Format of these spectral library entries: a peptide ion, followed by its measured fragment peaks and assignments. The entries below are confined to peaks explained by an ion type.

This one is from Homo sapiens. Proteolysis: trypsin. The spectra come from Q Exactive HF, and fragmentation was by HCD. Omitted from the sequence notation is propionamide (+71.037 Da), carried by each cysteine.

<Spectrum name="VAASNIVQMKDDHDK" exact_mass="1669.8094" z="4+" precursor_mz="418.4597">
<mass_to_charge>129.10 143.08 143.12 147.11 171.11 200.14 202.08 228.13 242.15 253.09 262.14 273.12 315.17 399.20 443.22 499.72 500.22 514.22 556.31 558.26 611.24 629.25 715.34 757.34 888.38 999.42 1016.44 1115.51</mass_to_charge>
<ab>605 313 925 355 882 480 833 627 275 402 566 253 390 791 333 737 999 490 237 669 310 683 246 612 862 464 298 392</ab>
<annotation>"y1-18" "internal AA" "a2" "y1" "b2" "internal NI-28" "internal SN" "internal NI" "b3" "internal DH" "y2" "internal ASN" "internal SNI" "y3" "b5" "y8-18(2+)" "y8-17(2+)" "y4" "b6" "y9(2+)" "y5-18" "y5" "y12(2+)" "y6" "y7" "y8-17" "y8" "y9"</annotation>
</Spectrum>
Conf.: 0.99

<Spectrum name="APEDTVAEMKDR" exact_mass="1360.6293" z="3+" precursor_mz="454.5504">
<mass_to_charge>102.06 104.05 112.09 141.10 175.12 290.15 342.13 418.24 430.87 475.24 532.75 549.28 597.27 678.32 749.36</mass_to_charge>
<ab>387 344 163 369 999 151 184 247 436 176 202 439 296 391 694</ab>
<annotation>"immonium E" "immonium M" "immonium R-17" "a2" "y1" "y2" "internal PED" "y3" "y11(3+)" "y8(2+)" "y9(2+)" "y4" "y10(2+)" "y5" "y6"</annotation>
</Spectrum>
Conf.: 0.99

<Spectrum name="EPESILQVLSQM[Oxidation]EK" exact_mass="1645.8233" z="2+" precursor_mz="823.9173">
<mass_to_charge>129.10 199.11 209.09 227.10 338.13 423.19 425.16 538.25 574.28 638.28 651.33 687.36 751.36 786.43 850.43 878.46 914.49 961.46 978.49 1027.57 1091.57</mass_to_charge>
<ab>226 185 448 219 592 319 631 540 420 916 298 479 862 360 711 200 367 386 627 662 999</ab>
<annotation>"y1-18" "a2" "b2-18" "b2" "b3-18" "y3" "b4-18" "b5-18" "y5-64" "y5" "b6-18" "y6-64" "y6" "y7-64" "y7" "b8-18" "y8-64" "y8-17" "y8" "y9-64" "y9"</annotation>
</Spectrum>
Conf.: 0.99

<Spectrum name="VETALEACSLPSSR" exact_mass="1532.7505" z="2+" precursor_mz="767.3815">
<mass_to_charge>175.12 201.12 229.12 312.15 330.16 383.19 429.21 446.23 646.35 820.39 891.43 1020.47 1133.55 1204.59</mass_to_charge>
<ab>235 374 477 224 195 225 258 737 334 592 999 827 469 164</ab>
<annotation>"y1" "a2" "b2" "b3-18" "b3" "b4-18" "y4-17" "y4" "y6" "y7" "y8" "y9" "y10" "y11"</annotation>
</Spectrum>
Conf.: 0.99